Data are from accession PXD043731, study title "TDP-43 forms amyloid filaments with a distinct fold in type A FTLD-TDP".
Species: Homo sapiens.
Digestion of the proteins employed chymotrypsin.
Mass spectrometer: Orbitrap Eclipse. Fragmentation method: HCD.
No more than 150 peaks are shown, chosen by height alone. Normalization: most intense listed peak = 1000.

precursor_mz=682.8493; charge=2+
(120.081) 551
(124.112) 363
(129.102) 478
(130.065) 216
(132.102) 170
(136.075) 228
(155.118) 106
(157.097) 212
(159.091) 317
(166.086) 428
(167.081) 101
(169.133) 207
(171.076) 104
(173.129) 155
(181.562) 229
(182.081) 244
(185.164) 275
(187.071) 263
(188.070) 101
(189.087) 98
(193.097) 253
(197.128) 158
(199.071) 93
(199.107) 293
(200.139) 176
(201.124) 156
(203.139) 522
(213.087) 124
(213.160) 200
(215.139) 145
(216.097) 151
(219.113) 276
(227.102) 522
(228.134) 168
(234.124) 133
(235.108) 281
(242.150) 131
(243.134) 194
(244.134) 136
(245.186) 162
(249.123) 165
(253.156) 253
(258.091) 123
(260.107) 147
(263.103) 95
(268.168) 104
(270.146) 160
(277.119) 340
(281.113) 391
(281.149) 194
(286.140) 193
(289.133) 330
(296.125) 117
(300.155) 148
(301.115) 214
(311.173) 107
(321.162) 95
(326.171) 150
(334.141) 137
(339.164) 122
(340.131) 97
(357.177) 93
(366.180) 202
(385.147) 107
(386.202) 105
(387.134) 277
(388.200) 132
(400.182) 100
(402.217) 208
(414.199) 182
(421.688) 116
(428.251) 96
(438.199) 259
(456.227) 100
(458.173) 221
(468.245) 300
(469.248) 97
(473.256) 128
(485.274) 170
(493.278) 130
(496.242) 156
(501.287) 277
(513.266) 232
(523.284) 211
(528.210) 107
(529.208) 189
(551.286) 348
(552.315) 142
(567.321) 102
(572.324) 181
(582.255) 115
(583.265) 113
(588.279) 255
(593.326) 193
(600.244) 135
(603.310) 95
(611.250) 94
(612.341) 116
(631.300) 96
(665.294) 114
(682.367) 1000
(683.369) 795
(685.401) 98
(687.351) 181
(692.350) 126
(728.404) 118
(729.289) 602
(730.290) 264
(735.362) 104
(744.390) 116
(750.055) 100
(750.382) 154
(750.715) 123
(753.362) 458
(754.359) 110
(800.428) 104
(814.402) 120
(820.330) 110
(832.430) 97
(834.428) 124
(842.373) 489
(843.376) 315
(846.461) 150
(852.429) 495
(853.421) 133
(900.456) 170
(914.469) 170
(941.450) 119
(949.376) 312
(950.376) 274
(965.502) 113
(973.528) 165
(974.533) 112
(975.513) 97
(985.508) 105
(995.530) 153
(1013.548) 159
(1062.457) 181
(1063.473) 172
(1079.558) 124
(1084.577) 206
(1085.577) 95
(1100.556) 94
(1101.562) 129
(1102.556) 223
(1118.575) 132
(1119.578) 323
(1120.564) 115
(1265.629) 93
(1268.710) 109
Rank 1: VGENLVC(cam)KIADF
Certainty: firm
Mods: carbamidomethylation on C7
Chemical formula: C60H97N15O19S
Calculated mass: 1363.6806 Da
Matched intensity: 25%
Bond coverage: 11 of 11
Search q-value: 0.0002
Protein match: Tyrosine-protein kinase Yes (YES1, P07947)
Location: 404-415
Organism: Homo sapiens
Observed mass: 1363.684 Da
Order taken from the database: none
Identified fragments:
- y(1) +F, 166.086
- y(2) +D, 281.113
- y(5) +KIA, 593.326
- y(6) +C(cam), 753.362
- y(7) +V, 852.429
- y(8) +L, 965.502
- y(9) +N, 1079.558
- y(11) +GE, 1265.629
- b(2) +VG, 157.097
- b(3) +E, 286.140
- b(4) +N, 400.182
- b(5) +L, 513.266
- b(6) +V, 612.341
- b(8) +C(cam)K, 900.456
- b(9) +I, 1013.548
- b(10) +A, 1084.577
- y(2)-H2O, 263.103
- y(3)-H2O, 334.141
- y(6)-H2O, 735.362
- y(7)-H2O, 834.428
- b(5)-NH3, 496.242
- b(9)-H2O, 995.530
- a(2), 129.102
- a(5), 485.274
- int IAD, 300.155
- int GEN, 301.115
- int ENL-H2O, 339.164
- int ENL, 357.177
- int VC(cam)K, 388.200
- int C(cam)KI, 402.217
- int GENL, 414.199
- int KIAD, 428.251
- int C(cam)KIA, 473.256
- int LVC(cam)K, 501.287
- Imm-F, 120.081
- y(6) M+1, 754.359
- b(10) M+1, 1085.577